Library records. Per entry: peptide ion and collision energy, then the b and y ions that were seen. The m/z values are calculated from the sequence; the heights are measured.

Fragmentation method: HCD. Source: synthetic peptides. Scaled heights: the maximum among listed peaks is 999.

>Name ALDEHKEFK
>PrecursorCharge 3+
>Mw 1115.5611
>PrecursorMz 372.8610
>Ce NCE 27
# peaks
{147.1128, 125} = y1+
{185.1284, 200} = b2+
{294.1812, 150} = y2+
{344.6925, 125} = y5++
{423.2238, 50} = y3+
{466.7273, 999} = y7++
{523.2693, 275} = y8++
{551.3188, 75} = y4+
{688.3777, 75} = y5+
{932.4472, 50} = y7+

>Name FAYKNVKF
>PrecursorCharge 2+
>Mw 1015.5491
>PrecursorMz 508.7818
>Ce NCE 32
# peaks
{166.0863, 999} = y1+
{219.1128, 809} = b2+
{294.1812, 739} = y2+
{382.1761, 140} = b3+
{399.7291, 440} = y6++
{426.2423, 140} = b7++
{435.2476, 739} = y7++
{507.2926, 310} = y4+
{510.2711, 110} = b4+
{624.3140, 500} = b5+
{635.3875, 539} = y5+
{723.3824, 669} = b6+
{798.4509, 999} = y6+
{851.4774, 100} = b7+
{869.4880, 679} = y7+

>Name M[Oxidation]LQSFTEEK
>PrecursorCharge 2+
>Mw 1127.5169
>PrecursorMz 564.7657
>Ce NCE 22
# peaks
{147.1128, 70} = y1+
{261.1267, 450} = b2+
{276.1554, 130} = y2+
{389.1853, 280} = b3+
{405.1980, 70} = y3+
{434.7060, 50} = y7++
{476.2173, 50} = b4+
{506.2457, 180} = y4+
{623.2858, 20} = b5+
{653.3141, 150} = y5+
{724.3334, 40} = b6+
{740.3461, 729} = y6+
{853.3760, 40} = b7+
{868.4047, 999} = y7+
{981.4888, 140} = y8+
{982.4186, 40} = b8+

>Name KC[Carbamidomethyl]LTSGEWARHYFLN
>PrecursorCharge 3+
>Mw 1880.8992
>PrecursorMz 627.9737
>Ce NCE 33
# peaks
{133.0608, 999} = y1+
{246.1448, 317} = y2+
{289.1329, 153} = b2+
{393.2133, 35} = y3+
{402.2169, 59} = b3+
{503.2646, 24} = b4+
{553.7802, 35} = y8++
{556.2766, 12} = y4+
{590.2966, 24} = b5+
{595.2928, 117} = b10++
{646.8122, 24} = y10++
{647.3181, 47} = b6+
{663.8222, 928} = b11++
{690.3282, 24} = y11++
{693.3355, 24} = y5+
{740.8521, 94} = y12++
{745.3539, 541} = b12++
{776.3607, 71} = b7+
{797.3940, 71} = y13++
{818.8881, 400} = b13++
{849.4366, 35} = y6+
{875.4301, 71} = b14++
{877.4094, 59} = y14++
{920.4737, 47} = y7+
{1106.5530, 24} = y8+
{1189.5782, 12} = b10+